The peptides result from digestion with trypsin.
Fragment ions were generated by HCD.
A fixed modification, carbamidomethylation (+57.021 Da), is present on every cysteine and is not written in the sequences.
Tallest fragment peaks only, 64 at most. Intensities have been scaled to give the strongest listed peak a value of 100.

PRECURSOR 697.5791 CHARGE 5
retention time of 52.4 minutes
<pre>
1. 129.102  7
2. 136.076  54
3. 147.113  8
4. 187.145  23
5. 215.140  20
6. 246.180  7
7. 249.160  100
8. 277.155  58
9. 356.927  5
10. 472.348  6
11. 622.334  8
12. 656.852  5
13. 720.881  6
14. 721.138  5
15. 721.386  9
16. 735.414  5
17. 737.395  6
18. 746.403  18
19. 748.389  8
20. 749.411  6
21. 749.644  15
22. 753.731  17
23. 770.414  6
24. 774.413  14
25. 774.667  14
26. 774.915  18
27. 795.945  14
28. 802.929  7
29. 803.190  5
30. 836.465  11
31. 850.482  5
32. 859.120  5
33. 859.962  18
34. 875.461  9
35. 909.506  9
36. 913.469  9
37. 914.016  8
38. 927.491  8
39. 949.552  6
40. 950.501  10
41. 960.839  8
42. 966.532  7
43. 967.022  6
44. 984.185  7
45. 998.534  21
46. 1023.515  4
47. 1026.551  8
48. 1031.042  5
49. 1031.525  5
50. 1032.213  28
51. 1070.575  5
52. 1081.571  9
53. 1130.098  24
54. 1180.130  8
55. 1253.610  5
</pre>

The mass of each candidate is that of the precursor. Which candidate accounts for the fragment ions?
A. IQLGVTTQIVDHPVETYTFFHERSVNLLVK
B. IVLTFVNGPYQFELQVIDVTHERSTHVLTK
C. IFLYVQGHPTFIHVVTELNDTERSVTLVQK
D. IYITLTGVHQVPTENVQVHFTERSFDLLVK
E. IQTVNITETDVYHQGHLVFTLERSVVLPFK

IYITLTGVHQVPTENVQVHFTERSFDLLVK, listed as D. A count of matched b and y ions gives 6 for A, 2 for B, 2 for C, 17 for D and 2 for E.

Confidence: very high
Ions assigned: 129.102 is y1-18, 136.076 is Imm-Y, 147.113 is y1, 187.145 is internal IT-28, 215.140 is internal IT, 246.180 is y2, 249.160 is a2, 277.155 is b2, 472.348 is y4, 721.386 is y18(3+), 737.395 is y12-18(2+), 746.403 is y12(2+), 753.731 is y19(3+), 795.945 is y13(2+), 859.962 is y14(2+), 909.506 is y15(2+), 960.839 is y25(3+), 966.532 is y16(2+), 998.534 is y26(3+), 1031.042 is y17(2+), 1032.213 is y27(3+), 1081.571 is y18(2+), 1130.098 is y19(2+)